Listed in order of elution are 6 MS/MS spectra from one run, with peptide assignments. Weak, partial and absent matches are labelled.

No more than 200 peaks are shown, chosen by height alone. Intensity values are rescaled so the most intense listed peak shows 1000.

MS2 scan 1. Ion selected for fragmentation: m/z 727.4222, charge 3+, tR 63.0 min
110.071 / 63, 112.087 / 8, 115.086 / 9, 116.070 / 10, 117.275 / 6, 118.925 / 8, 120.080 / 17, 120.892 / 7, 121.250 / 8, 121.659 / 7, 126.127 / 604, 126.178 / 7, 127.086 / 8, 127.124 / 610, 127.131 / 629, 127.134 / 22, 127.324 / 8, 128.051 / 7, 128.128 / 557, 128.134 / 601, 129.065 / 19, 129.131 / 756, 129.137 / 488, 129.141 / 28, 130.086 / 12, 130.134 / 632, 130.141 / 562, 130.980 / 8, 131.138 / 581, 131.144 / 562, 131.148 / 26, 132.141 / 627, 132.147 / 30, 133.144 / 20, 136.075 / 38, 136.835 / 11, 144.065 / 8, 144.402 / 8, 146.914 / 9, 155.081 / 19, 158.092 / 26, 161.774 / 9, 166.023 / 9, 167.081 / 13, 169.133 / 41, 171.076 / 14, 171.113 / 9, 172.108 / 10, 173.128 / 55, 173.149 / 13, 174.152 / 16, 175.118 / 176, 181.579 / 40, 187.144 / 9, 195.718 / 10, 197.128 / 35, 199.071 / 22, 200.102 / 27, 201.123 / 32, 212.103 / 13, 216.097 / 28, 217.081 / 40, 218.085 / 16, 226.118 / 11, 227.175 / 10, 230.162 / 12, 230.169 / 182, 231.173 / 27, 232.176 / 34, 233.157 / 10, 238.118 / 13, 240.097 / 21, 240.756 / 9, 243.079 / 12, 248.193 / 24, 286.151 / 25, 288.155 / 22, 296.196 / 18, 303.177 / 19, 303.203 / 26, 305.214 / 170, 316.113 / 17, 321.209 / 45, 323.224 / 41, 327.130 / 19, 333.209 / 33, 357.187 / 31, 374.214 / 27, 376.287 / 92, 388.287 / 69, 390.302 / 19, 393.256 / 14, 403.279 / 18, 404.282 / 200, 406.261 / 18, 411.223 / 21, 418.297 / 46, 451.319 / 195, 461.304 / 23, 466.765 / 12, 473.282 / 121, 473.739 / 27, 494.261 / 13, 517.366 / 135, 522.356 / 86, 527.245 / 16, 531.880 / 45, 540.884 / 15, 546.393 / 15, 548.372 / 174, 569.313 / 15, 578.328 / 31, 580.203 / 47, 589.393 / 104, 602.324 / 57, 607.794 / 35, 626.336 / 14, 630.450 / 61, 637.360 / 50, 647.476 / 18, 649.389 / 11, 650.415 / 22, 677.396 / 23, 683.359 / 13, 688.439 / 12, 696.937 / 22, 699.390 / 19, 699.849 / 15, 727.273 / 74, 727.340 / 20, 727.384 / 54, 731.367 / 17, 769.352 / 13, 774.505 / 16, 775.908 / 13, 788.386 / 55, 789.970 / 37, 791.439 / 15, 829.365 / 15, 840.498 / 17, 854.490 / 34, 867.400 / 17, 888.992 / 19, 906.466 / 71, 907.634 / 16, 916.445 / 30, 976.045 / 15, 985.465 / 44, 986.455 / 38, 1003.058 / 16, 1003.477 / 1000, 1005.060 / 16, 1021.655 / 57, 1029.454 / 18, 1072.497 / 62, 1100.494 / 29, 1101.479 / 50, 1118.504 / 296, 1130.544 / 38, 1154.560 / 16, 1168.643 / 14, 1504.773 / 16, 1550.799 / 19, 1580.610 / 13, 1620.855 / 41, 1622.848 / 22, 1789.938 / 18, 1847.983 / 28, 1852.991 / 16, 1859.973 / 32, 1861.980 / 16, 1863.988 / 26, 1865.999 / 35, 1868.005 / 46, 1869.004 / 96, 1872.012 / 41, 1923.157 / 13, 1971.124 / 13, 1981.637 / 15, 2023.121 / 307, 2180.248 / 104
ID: [TMTpro]-VILK[TMTpro]N[Deamidated]SQGEEVAQR
Match confidence: 99%
Peaks accounted for:
ion	m/z
y9	1003.477
reporter	129.131
reporter	130.134
reporter	127.131
reporter	132.141
reporter	127.124
reporter	126.127
reporter	128.134
reporter	131.138
reporter	131.144
reporter	130.141
reporter	128.128
reporter	129.137
y10	1118.504
b1	404.282
y1	175.118
whole tag	305.214
b2	517.366
y4	473.282
b5^2	589.393
precursor	2180.248
a1	376.287
b3	630.450
y5	602.324
y7	788.386
y10-NH3	1101.479
b4^2	531.880
y9-H2O	985.465
y9-NH3	986.455
b9^2	789.970
b10^2	854.490
y3-NH3	357.187
y8	916.445
reporter	132.147
y10-H2O	1100.494
int. SQ	216.097
reporter	129.141
int. AQ	200.102
y3	374.214
reporter	131.148
y1-NH3	158.092
y2-NH3	286.151
b7^2	696.937
reporter	127.134
reporter	133.144
y2	303.177
y11	1550.799
y13^2	888.992
y6	731.367
int. GEE	316.113
int. ILK[TMTpro]N[Deamidated]	774.505
int. LK[TMTpro]	546.393
y11^2	775.908
int. IL	227.175
int. AQ-CO	172.108
int. VA	171.113
imm(R-NH3)	112.087

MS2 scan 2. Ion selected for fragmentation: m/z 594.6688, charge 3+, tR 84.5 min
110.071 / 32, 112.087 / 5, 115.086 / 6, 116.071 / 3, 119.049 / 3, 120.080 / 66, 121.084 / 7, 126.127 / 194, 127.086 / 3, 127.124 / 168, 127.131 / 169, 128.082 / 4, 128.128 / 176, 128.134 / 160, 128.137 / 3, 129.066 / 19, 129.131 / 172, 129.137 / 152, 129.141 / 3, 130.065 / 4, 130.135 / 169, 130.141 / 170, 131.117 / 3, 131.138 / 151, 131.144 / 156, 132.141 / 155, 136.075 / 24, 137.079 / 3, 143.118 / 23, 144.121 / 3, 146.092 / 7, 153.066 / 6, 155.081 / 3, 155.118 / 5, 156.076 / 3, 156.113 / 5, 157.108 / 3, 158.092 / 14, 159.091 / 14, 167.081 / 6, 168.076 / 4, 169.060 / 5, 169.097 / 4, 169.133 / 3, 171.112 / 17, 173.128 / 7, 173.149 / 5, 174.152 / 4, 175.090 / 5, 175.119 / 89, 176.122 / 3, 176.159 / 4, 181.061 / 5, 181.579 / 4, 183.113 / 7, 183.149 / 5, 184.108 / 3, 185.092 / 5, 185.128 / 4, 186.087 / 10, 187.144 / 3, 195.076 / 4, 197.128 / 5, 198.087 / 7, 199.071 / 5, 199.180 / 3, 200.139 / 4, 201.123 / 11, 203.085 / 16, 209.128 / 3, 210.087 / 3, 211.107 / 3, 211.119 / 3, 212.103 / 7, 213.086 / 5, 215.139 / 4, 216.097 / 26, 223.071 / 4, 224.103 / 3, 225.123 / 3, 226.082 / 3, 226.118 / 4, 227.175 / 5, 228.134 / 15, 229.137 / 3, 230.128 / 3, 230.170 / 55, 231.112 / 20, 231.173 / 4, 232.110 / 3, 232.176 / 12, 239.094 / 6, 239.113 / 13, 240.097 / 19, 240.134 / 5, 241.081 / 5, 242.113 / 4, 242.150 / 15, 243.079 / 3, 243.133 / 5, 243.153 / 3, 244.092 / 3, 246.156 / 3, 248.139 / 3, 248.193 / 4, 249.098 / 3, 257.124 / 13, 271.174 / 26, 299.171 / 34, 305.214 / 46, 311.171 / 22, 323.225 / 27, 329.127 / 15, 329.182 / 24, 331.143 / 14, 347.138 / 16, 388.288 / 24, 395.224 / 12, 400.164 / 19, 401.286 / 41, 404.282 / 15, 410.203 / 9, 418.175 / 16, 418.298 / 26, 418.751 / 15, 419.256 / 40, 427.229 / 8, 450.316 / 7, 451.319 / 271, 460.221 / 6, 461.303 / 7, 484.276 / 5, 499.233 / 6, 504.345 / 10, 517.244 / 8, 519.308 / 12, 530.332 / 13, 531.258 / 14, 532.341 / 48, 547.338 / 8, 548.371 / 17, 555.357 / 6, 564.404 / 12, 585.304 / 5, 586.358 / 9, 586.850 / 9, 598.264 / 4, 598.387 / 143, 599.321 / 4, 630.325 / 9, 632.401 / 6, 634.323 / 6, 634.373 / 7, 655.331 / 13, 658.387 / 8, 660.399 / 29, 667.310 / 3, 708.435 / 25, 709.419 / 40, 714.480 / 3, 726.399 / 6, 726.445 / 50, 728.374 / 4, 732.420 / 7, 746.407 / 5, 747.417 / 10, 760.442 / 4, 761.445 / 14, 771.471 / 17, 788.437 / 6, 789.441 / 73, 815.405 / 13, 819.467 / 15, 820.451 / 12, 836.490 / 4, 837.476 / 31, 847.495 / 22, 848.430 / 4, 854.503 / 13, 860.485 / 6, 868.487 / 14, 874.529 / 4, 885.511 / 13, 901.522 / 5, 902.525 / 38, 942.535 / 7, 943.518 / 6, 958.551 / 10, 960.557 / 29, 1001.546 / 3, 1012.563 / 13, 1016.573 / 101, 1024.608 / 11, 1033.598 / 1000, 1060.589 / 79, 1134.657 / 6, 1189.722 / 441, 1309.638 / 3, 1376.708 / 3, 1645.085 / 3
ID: LSQMAVQGLQQFK[TMTpro]
Match confidence: 99%
Peaks accounted for:
ion	m/z
y1	451.319
reporter	126.127
reporter	128.128
reporter	129.131
reporter	130.141
reporter	130.135
reporter	127.131
reporter	127.124
reporter	128.134
reporter	131.144
reporter	132.141
reporter	129.137
reporter	131.138
y2	598.387
imm(F)	120.080
y3	726.445
whole tag	305.214
y3-NH3	709.419
y4-NH3	837.476
y3-H2O	708.435
b3	329.182
b3-H2O	311.171
b5	531.258
b8	815.405
y4	854.503
b2	201.123
y6	1024.608
b6	630.325
b2-H2O	183.113
imm(F) 13C	121.084
a2	173.128
b4	460.221
y4-H2O	836.490
reporter	129.141
reporter	128.137

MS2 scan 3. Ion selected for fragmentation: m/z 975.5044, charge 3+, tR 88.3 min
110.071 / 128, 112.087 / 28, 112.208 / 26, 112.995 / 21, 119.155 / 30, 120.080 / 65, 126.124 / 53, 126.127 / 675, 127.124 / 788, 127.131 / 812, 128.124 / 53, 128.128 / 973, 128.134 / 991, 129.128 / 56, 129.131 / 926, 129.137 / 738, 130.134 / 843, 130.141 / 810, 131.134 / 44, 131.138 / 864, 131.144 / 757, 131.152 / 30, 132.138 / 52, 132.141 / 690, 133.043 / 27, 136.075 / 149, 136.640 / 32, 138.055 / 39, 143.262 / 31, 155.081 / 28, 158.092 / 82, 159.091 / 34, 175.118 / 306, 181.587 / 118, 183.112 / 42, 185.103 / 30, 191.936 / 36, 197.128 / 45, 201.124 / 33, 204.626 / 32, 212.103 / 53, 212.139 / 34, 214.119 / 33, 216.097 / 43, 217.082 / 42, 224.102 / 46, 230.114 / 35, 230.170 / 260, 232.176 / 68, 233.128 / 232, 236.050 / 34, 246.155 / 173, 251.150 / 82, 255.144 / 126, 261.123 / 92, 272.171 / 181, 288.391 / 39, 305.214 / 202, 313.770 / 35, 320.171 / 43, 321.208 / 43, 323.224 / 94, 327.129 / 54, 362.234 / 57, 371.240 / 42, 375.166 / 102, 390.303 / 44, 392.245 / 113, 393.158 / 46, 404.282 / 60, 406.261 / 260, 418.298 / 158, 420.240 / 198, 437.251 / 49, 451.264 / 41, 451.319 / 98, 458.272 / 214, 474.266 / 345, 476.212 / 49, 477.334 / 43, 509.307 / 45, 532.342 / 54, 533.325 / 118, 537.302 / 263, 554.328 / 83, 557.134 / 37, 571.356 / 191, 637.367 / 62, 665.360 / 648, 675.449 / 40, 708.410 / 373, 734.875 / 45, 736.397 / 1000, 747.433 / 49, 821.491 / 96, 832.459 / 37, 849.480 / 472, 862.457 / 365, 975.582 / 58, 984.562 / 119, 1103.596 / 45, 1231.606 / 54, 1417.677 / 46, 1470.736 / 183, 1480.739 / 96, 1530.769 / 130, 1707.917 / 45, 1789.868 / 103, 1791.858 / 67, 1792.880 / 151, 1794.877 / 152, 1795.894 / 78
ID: [TMTpro]-TMQALPYNTQGNSNNYLHLSVPR with an M+2 precursor
Match confidence: 98%
Peaks accounted for:
ion	m/z
b4	736.397
reporter	128.134
reporter	128.128
reporter	129.131
reporter	131.138
reporter	130.134
reporter	127.131
reporter	130.141
reporter	127.124
reporter	131.144
reporter	129.137
reporter	132.141
reporter	126.127
b3	665.360
b5	849.480
y6	708.410
y1	175.118
b2	537.302
b1	406.261
int. PY-CO	233.128
y4	458.272
whole tag	305.214
y5	571.356
y13	1470.736
y2	272.171
imm(Y)	136.075
imm(H)	110.071
y2-NH3	255.144
y8	984.562
int. PYN	375.166
y7	821.491
int. PY	261.123
y5-NH3	554.328
int. LH	251.150
y1-NH3	158.092
a3	637.367
reporter	129.128
reporter	128.124
int. TQ-H2O	212.103
reporter	126.124
reporter	132.138
int. PYNT	476.212
int. HLSV	437.251
a2	509.307
int. VP	197.128
reporter	131.134
int. NT	216.097
y3	371.240
int. LS-H2O	183.112
int. LHLS	451.264
b5-NH3	832.459
int. TQ	230.114
int. LS	201.124
imm(R-NH3)	112.087

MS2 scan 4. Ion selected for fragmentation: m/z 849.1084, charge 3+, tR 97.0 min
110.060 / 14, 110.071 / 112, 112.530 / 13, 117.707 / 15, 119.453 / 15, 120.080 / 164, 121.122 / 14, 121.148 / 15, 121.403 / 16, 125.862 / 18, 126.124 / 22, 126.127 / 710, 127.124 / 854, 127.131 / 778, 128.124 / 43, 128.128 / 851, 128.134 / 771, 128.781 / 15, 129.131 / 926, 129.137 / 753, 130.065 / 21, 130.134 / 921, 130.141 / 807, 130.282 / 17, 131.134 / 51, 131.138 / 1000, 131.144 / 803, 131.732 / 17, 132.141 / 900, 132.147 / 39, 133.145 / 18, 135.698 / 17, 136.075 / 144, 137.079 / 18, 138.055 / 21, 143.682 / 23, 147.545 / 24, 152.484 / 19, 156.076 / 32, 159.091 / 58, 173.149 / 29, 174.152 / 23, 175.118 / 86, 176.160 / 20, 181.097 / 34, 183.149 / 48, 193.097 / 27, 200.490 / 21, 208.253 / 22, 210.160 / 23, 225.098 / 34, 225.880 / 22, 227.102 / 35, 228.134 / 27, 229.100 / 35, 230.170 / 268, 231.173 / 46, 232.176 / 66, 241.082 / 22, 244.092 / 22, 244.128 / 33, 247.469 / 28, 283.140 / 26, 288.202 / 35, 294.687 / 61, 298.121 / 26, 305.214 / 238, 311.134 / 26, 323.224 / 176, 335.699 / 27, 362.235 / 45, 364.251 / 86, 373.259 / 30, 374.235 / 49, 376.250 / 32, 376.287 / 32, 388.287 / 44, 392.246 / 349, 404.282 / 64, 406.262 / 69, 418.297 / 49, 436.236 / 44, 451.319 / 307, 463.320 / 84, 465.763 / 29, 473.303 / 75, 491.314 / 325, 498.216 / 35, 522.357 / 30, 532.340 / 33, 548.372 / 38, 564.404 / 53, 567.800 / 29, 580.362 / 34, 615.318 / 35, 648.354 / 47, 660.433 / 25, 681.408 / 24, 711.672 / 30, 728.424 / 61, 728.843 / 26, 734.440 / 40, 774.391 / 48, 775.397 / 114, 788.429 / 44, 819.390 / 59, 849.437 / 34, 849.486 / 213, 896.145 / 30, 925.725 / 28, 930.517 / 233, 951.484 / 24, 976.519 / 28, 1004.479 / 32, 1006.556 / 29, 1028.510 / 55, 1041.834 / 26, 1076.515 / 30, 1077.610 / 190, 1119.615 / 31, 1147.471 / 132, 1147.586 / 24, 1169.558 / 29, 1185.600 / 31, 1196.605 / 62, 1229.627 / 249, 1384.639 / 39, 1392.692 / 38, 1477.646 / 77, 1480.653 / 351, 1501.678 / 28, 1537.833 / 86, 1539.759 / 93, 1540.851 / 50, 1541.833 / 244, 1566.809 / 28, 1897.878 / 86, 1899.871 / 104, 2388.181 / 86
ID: none found

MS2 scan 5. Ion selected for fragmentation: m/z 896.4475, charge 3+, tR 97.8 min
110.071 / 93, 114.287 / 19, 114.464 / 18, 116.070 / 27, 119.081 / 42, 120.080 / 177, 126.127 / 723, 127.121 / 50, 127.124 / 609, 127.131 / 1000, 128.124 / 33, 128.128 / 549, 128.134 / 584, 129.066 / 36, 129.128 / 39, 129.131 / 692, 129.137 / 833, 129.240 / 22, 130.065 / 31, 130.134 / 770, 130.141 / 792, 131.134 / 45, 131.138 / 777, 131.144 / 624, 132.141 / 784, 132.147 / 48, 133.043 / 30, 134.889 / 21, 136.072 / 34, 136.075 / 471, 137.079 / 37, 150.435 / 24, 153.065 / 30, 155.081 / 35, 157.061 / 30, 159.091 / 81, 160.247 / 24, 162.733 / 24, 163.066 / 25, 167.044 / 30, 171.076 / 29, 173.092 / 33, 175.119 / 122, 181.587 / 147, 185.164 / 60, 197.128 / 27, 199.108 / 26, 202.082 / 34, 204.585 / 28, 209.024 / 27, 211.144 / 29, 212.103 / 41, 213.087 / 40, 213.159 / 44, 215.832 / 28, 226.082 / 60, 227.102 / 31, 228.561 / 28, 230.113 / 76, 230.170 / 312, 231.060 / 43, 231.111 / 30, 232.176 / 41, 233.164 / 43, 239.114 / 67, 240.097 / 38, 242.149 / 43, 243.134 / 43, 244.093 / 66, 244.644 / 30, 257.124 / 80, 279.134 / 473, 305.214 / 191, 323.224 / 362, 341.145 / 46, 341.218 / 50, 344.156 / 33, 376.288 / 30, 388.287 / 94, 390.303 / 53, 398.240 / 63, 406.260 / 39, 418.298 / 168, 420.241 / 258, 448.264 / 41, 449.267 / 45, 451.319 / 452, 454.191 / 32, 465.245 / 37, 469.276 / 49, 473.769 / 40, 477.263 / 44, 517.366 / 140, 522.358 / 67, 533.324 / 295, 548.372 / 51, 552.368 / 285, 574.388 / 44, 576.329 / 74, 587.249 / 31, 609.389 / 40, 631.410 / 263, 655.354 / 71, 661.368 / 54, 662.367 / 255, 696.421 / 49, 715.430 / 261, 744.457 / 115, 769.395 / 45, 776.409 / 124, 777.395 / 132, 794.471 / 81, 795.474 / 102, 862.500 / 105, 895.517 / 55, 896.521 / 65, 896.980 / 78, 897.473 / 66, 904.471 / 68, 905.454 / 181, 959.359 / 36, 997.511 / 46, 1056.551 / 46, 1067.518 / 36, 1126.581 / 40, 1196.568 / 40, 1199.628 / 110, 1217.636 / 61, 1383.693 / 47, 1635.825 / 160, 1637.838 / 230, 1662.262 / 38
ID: LVQQWNLQDNDDDQLFYTK[TMTpro]
Match confidence: 99%
Peaks accounted for:
ion	m/z
reporter	127.131
reporter	129.137
reporter	130.141
reporter	132.141
reporter	131.138
reporter	130.134
reporter	126.127
reporter	129.131
reporter	131.144
reporter	127.124
reporter	128.134
reporter	128.128
imm(Y)	136.075
y1	451.319
y2	552.368
y3	715.430
whole tag	305.214
imm(F)	120.080
y4	862.500
imm(W)	159.091
b5	655.354
a2	185.164
b3	341.218
reporter	127.121
b4	469.276
reporter	132.147
reporter	131.134
b6	769.395
b2	213.159
reporter	129.128
imm(Y) 13C	137.079
reporter	128.124

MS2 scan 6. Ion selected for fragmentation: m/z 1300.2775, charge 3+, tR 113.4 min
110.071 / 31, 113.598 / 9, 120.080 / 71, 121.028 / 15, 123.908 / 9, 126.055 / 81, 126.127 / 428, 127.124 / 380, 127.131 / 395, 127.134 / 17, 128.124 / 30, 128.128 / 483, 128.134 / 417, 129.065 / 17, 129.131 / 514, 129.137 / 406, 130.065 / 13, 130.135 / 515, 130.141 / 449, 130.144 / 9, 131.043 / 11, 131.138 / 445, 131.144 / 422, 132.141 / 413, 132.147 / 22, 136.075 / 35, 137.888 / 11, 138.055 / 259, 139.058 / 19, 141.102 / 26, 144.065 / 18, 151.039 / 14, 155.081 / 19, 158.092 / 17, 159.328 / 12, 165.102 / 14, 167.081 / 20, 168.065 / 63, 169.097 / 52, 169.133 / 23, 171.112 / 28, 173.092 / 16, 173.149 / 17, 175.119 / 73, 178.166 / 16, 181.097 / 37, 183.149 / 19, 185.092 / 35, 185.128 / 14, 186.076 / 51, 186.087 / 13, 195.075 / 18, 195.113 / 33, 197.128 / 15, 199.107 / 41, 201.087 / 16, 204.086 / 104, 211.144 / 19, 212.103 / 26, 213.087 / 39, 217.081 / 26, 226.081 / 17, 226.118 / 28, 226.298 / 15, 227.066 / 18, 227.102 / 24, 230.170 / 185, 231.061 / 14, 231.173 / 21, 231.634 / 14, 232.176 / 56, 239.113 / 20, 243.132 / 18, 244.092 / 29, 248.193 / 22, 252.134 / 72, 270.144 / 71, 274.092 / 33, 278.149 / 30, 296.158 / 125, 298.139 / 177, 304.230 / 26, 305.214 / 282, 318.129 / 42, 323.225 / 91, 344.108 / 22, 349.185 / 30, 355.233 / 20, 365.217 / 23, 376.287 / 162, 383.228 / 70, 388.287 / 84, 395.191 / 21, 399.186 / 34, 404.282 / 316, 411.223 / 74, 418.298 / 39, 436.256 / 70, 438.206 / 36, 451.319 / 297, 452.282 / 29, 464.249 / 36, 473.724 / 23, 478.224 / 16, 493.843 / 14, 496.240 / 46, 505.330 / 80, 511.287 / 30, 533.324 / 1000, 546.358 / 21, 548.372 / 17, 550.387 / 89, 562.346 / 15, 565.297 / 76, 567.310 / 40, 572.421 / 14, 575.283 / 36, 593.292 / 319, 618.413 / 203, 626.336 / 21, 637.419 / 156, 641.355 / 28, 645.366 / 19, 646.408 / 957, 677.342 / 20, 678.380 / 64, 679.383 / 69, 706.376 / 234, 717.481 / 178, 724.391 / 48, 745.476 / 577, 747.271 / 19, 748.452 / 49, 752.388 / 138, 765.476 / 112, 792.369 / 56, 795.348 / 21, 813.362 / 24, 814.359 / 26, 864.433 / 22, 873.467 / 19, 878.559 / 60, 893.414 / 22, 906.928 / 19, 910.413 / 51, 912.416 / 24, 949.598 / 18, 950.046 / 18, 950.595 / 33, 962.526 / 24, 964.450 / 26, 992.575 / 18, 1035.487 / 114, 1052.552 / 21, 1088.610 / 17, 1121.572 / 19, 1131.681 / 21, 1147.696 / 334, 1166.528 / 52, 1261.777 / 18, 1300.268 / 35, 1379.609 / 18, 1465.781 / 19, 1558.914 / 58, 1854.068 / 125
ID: [TMTpro]-EQDDTAAMLADFIDC[Carbamidomethyl]PPDDEK[TMTpro]PPPATEPDS with an M+3 precursor
Match confidence: 90%
Peaks accounted for:
ion	m/z
reporter	130.135
reporter	129.131
reporter	128.128
reporter	130.141
reporter	131.138
reporter	126.127
reporter	131.144
reporter	128.134
reporter	132.141
reporter	129.137
reporter	127.131
reporter	127.124
whole tag	305.214
b7	1035.487
imm(F)	120.080
b4	792.369
b8	1166.528
y9	910.413
y3	318.129
reporter	128.124
y8 13C	814.359
b6	964.450
y8	813.362
reporter	132.147
b5	893.414
y8-H2O	795.348
b3	677.342
reporter	127.134
reporter	130.144

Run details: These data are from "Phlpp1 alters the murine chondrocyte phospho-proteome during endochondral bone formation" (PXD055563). Species of origin: Mus musculus. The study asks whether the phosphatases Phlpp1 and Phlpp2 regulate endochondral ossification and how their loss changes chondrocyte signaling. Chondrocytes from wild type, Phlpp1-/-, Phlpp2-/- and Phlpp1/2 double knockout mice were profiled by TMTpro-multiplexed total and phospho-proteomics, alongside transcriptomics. Sample conditions: material: chondrocytes; extract: total protein (unenriched); fraction: 09. Proteolysis: trypsin. The instrument in this experiment was Orbitrap Fusion Lumos.